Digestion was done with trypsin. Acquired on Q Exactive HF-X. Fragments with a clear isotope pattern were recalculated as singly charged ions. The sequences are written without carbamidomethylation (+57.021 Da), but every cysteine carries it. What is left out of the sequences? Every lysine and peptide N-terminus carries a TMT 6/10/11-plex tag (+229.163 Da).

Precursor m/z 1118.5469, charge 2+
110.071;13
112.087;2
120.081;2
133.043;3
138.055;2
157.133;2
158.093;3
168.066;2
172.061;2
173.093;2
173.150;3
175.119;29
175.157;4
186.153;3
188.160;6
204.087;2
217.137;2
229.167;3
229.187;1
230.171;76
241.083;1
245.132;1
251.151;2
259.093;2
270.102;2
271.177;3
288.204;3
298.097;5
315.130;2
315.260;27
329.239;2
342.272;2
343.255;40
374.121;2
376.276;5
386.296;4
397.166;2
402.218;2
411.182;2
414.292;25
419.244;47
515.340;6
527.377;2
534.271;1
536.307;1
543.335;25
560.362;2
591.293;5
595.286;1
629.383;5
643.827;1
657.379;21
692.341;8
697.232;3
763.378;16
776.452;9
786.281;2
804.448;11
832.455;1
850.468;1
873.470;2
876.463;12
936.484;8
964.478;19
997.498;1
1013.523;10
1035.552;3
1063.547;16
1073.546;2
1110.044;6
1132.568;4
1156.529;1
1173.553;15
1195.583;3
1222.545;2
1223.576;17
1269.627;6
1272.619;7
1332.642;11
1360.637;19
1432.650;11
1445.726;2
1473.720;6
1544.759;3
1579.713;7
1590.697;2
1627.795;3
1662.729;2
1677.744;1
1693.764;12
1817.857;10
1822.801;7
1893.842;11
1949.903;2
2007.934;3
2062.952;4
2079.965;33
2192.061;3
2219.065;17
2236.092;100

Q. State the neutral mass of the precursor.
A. With 1.00728 as the proton mass, (m/z − 1.00728) × 2 = 2235.079 Da.

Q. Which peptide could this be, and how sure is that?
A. {"LAENFCVCHLATGDMLR": "almost certain"}

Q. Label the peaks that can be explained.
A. H immonium 110.071, R-NH3 immonium 112.087, F immonium 120.081, C(cam) immonium 133.043, y1-NH3 158.093, internal AT 173.093, y1 175.119, internal ML-CO 217.137, tag ion 230.171, internal ML 245.132, internal HL 251.151, internal CH-CO 270.102, y2-NH3 271.177, y2 288.204, internal CH 298.097, internal AEN 315.130, a1 315.260, b1 343.255, a2 386.296, internal VCH 397.166, y3-NH3 402.218, internal CHL 411.182, b2 414.292, y3 419.244, a3 515.340, y4 534.271, b3 543.335, y5 591.293, a4 629.383, b4 657.379, y6 692.341, y7 763.378, a5 776.452, b5 804.448, y8 876.463, a6 936.484, b6 964.478, y9 1013.523, a7 1035.552, b7 1063.547, precursor-NH3^2 1110.044, y10-NH3 1156.529, y10 1173.553, a8 1195.583, b8 1223.576, y11 1272.619, a9 1332.642, b9 1360.637, y12 1432.650, a10 1445.726, b10 1473.720, b11 1544.759, y13 1579.713, b12-H2O 1627.795, y14 1693.764, b14 1817.857, y15 1822.801, y16 1893.842, precursor 2236.092

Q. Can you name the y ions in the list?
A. y1, y2, y3, y4, y5, y6, y7, y8, y9, y10, y11, y12, y13, y14, y15 and y16.

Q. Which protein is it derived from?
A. Adenylate kinase 2, mitochondrial (AK2, P54819), residues 35 to 51.